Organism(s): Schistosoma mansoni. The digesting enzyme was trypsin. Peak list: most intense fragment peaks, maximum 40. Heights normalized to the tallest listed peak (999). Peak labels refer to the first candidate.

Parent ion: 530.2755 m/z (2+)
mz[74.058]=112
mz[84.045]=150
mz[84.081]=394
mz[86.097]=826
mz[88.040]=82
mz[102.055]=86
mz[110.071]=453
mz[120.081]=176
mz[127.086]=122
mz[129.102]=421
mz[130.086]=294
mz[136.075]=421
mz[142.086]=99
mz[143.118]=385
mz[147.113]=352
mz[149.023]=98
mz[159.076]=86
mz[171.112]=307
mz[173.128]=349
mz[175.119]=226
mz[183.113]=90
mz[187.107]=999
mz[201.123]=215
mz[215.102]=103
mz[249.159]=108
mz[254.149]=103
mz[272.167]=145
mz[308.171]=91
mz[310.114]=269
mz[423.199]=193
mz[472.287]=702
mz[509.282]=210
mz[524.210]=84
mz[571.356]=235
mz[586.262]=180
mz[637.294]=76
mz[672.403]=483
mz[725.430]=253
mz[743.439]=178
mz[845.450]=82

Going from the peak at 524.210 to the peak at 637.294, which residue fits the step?
The separation is 113.084, consistent with leucine or isoleucine (L/I) at residue mass 113.084.

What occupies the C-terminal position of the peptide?
K, that is, lysine.

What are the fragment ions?
147.113 = y1 | 845.450 = y7 | 215.102 = b2 | 524.210 = b5 | 637.294 = b6 | 129.102 = y1-H2O | 130.086 = y1-NH3 | 88.040 = a1 | 187.107 = a2 | 308.171 = internal GHL | 310.114 = internal DGH | 423.199 = internal DGHL | 84.081 = immonium K-NH3 | 86.097 = immonium L/I | 110.071 = immonium H | 136.075 = immonium Y

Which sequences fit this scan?
DVDGHLYIK [secure, 99%]

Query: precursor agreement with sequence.
The computed m/z is 530.2771; the error is therefore -3.0 ppm.

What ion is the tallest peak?
m/z: 187.107 | Ion: a2 | Description: the first 2 residues (DV), charge 1+, minus CO

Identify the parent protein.
Small ribosomal subunit protein eS19 (G4VR71), residues 8 to 16; it is shared, with other genes numbering 2.